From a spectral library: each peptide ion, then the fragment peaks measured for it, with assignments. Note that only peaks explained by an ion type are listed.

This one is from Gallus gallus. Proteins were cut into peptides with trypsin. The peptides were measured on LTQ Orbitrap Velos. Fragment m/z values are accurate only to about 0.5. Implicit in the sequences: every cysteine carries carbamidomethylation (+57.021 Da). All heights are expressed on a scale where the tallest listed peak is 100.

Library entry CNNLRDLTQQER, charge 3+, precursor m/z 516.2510
637.14 <100.0> = y10++
560.32 <41.5> = y4
661.38 <41.0> = y5
580.01 <34.1> = y9++
773.47 <31.2> = b6
387.26 <24.8> = b6++ or y9+++
432.20 <21.6> = y3
693.97 <19.9> = y11++
484.20 <16.8> = b4-H2O
304.11 <13.5> = y2
329.89 <12.4> = b5++
275.04 <10.0> = b2
662.46 <8.8> = y5 13C
175.23 <8.8> = y1
542.34 <8.2> = y4-H2O
558.33 <8.0> = b9++
372.15 <5.8> = b3-NH3
Match confidence: 99%

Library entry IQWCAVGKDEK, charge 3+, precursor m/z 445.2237
546.98 <100.0> = y9++
359.00 <34.0> = y9-H2O+++
529.94 <30.6> = b9++
611.03 <21.9> = y10++
276.14 <10.7> = y2
242.12 <10.4> = b2
258.12 <8.8> = y2-H2O
225.17 <4.7> = b2-NH3
576.35 <2.1> = y5
Match confidence: 99%

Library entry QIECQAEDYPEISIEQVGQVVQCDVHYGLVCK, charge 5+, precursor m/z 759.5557
886.83 <100.0> = y23+++
881.73 <51.6> = y15++
1022.54 <18.7> = y26+++
941.25 <11.8> = y24+++
974.37 <11.5> = b8
1137.53 <9.1> = b9
931.20 <8.0> = y16++
1138.60 <3.7> = b9 13C
Match confidence: 99%

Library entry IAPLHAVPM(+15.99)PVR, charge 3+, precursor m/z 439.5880
567.07 <100.0> = y10++
308.22 <36.5> = y5++ or y8+++
378.33 <32.6> = y10+++
602.73 <11.2> = y11++
702.53 <8.2> = b7
185.20 <7.7> = b2
615.43 <6.4> = y5
371.23 <3.7> = y3
351.74 <3.6> = b7++
703.51 <3.1> = b7 13C
461.82 <2.2> = y8++
616.52 <1.8> = y5 13C
Match confidence: 98%